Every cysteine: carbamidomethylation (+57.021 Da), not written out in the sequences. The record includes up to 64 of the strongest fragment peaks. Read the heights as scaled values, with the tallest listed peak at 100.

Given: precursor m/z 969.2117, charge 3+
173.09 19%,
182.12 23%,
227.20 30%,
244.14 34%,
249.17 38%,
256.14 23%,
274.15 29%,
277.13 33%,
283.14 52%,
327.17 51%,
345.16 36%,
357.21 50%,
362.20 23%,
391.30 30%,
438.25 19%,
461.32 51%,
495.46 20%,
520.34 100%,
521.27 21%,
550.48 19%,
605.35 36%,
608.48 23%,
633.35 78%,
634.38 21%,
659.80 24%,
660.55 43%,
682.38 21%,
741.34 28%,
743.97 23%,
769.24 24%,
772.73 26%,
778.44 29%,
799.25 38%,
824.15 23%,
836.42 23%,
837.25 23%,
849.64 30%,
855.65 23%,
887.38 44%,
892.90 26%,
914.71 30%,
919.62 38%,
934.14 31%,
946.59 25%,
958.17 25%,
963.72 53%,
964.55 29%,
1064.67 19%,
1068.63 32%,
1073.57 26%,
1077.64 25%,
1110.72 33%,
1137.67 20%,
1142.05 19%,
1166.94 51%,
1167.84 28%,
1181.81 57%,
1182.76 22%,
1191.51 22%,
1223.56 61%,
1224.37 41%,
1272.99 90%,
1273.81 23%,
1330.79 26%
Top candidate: YLNEIKPPIIHYDLKPGNILLVNGTA
How sure: very high
Theoretical neutral mass: 2904.6113 Da
Explained intensity: 43%
Protein match: Serine/threonine-protein kinase tousled-like 2 (TLK2, Q86UE8)
Position in protein: 580-605
Organism: Homo sapiens
Residues the ladder does not order: Y1-L2, P7-I10, H11-Y12, K15-L20, N23-A26
Explained peaks: 173.09 y2-18 | 249.17 a2 | 277.13 b2 | 362.20 y4 | 391.30 b3 | 461.32 y5 | 520.34 b4 | 521.27 b4 13C | 633.35 b5 | 634.38 b5 13C | 741.34 b12^2+ | 778.44 b20^3+ | 799.25 b13^2+ | 855.65 b14^2+ | 919.62 y17^2+ or b15^2+ | 1068.63 y11 or b9 | 1073.57 y20^2+ | 1166.94 b20^2+ | 1181.81 b10 | 1182.76 b10 13C | 1223.56 b21^2+ | 1272.99 b22^2+

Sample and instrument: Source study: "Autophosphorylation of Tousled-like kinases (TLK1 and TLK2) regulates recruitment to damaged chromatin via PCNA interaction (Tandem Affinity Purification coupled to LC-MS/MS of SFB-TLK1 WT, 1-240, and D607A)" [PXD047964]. Origin (species): Homo sapiens. Experimental condition: strain: HEK293T; material: cells; treatment: tandem affinity purification with SFB-TLK1 bait; extract: streptavidin and S-protein affinity purified complexes. Digestion was done with trypsin. Spectra from Orbitrap Fusion Lumos. Expect fragment mass errors of up to 0.5 m/z.